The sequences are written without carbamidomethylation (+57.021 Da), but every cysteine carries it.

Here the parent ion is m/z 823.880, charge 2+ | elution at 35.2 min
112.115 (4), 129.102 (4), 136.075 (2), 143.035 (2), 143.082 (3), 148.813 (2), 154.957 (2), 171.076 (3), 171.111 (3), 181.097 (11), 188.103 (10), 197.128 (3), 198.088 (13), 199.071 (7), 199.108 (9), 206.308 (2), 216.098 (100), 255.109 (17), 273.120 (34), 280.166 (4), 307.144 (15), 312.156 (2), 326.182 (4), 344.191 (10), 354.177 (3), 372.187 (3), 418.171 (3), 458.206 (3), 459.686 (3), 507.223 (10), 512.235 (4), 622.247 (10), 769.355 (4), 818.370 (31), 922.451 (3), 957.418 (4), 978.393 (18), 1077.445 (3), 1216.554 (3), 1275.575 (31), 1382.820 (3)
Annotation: 307.144 y2, 507.223 y4, 622.247 y5, 818.370 y7, 978.393 y8, 1275.575 y11, 216.098 b2, 273.120 b3, 372.187 b4, 129.102 y1-H2O, 418.171 y3-H2O, 198.088 b2-H2O, 199.071 b2-NH3, 255.109 b3-H2O, 354.177 b4-H2O, 188.103 a2, 344.191 a4, 171.111 PT-CO internal, 181.097 PT-H2O internal, 197.128 VP internal, 199.108 PT internal, 312.156 PVD internal, 458.206 PTVC internal, 512.235 PVDAE internal
Top hit: NTGVPTVCPVDAECK
How sure: 0.99
Share of listed intensity explained: 87%
Cleavages seen: 8 of 14
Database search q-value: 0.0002
Observed mass: 1645.745 Da
Order taken from the database: N1-T2, P5-V7, P9-V10, A12-E13, C14-K15

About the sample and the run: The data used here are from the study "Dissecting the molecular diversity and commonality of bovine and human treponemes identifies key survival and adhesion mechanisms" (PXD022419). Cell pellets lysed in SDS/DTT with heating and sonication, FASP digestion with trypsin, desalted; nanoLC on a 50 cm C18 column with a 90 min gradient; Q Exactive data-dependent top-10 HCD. Experimental condition: organism: Treponema pedis; material: cell pellet. Proteins were cut into peptides with trypsin. Instrument: Q Exactive.